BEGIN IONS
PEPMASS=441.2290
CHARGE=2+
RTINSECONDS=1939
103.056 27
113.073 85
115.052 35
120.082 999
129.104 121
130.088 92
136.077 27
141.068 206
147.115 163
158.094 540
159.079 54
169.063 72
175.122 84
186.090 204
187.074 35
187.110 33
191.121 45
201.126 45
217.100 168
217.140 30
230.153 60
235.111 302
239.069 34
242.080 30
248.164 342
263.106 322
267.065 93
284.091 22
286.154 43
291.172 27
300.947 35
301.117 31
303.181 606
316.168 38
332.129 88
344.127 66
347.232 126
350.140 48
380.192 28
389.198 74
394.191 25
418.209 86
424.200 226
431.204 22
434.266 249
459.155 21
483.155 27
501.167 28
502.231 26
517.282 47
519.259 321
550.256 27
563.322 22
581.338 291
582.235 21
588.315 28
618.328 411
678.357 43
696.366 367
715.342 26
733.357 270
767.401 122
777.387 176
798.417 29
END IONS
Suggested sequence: NADFSVTK (confidence 99%)
Mass error: +16.3 ppm | Residues whose order the peaks leave open: none
Assigned peaks:
| m/z | ion |
|---|---|
| 147.115 | y1 |
| 248.164 | y2 |
| 347.232 | y3 |
| 434.266 | y4 |
| 581.338 | y5 |
| 291.172 | y5²⁺ |
| 696.366 | y6 |
| 767.401 | y7 |
| 186.090 | b2 |
| 301.117 | b3 |
| 129.104 | y1-H2O |
| 130.088 | y1-NH3 |
| 230.153 | y2-H2O |
| 563.322 | y5-H2O |
| 678.357 | y6-H2O |
| 169.063 | b2-NH3 |
| 284.091 | b3-NH3 |
| 158.094 | a2 |
| 159.079 | int. AD-CO |
| 187.074 | int. AD |
| 187.110 | int. SV |
| 201.126 | int. VT |
| 217.100 | int. FS-H2O |
| 235.111 | int. FS |
| 332.129 | int. DFS-H2O |
| 350.140 | int. DFS |
| 120.082 | immonium F |
Likely also present: FDVTDQR (2+, m/z 440.72): y1 175.122, b2 263.106, y2 303.181, y3 418.209, y4 519.259, y5 618.328, y6 733.357

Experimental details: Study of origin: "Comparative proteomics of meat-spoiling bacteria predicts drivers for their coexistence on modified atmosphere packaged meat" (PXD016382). The sample: material: bacterial cells; medium: meat simulation medium; time: exponential growth phase. Peptides were produced with trypsin as the protease. Instrument and fragmentation method: Q Exactive HF-X, HCD.